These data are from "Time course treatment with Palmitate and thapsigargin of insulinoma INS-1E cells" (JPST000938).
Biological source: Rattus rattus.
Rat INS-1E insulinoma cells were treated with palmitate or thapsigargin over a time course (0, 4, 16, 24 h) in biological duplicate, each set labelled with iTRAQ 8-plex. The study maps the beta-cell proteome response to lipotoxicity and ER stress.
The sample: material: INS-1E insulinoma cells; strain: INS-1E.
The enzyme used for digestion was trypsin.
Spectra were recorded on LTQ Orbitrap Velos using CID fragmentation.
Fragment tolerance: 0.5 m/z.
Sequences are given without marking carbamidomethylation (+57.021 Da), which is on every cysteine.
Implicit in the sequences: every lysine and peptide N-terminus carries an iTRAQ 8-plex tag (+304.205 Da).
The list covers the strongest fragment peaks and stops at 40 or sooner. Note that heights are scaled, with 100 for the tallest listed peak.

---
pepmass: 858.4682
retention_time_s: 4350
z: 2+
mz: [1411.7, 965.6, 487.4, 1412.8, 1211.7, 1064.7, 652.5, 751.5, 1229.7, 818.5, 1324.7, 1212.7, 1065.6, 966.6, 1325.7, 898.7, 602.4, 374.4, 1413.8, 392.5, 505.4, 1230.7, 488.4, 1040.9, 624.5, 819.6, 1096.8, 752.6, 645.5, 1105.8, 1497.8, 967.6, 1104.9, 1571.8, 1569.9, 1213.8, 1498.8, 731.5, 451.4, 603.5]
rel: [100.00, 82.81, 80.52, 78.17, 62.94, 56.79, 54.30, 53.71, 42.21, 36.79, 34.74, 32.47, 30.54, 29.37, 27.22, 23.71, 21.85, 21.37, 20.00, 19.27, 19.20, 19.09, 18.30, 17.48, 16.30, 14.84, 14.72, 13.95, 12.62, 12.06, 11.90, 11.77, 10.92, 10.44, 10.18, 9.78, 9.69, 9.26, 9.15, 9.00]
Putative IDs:
* SLFVFSEDNVVR | 99%
Molecular formula: C71[13C]7H122N19[15N]O23; Calculated monoisotopic mass: 1714.9197 Da; Precursor mass error: +1.3 ppm; Explained intensity: 70%; Backbone bonds with an ion: 8 of 11; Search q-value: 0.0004
Annotation: 965.6 -> y(8) | 487.4 -> y(4) | 1211.7 -> y(10) | 1064.7 -> y(9) | 652.5 -> b(3) | 751.5 -> b(4) | 1229.7 -> b(8) | 818.5 -> y(7) | 1324.7 -> y(11) | 1212.7 -> y(10) isotope | 1065.6 -> y(9) isotope | 966.6 -> y(8) isotope | 1325.7 -> y(11) isotope | 898.7 -> b(5) | 602.4 -> y(5) | 392.5 -> b(1) | 505.4 -> b(2) | 1230.7 -> b(8) isotope | 488.4 -> y(4) isotope | 624.5 -> a(3) | 819.6 -> y(7) isotope | 1096.8 -> b(7)-H2O | 752.6 -> b(4) isotope | 731.5 -> y(6) | 603.5 -> y(5) isotope